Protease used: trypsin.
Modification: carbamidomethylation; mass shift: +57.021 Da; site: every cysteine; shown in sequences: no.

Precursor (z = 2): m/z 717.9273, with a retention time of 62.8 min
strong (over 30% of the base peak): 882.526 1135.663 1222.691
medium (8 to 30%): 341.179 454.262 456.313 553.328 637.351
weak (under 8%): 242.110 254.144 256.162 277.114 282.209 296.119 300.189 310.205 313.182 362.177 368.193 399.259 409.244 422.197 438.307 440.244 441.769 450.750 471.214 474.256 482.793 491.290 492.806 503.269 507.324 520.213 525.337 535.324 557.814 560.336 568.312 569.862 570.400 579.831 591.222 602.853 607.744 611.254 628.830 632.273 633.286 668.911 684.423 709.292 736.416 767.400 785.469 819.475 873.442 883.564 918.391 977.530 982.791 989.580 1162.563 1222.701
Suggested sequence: VLSPGVPTDIPIVK - very weak, 35%; VLSPGVPTDIPLVK - very weak, 30%; VLSPGVPTDLPLVK - very weak, 30%
Peak identities under the best match:
242.110: internal SPG
300.189: b(3)
341.179: internal SPGV
441.769: y(8)^2
454.262: b(5)
456.313: y(4)
525.337: a(6)
535.324: b(6)-H2O
553.328: b(6)
637.351: internal PTDIPI
684.423: y(6)
785.469: y(7)
882.526: y(8)
1135.663: y(11)
1222.701: y(12)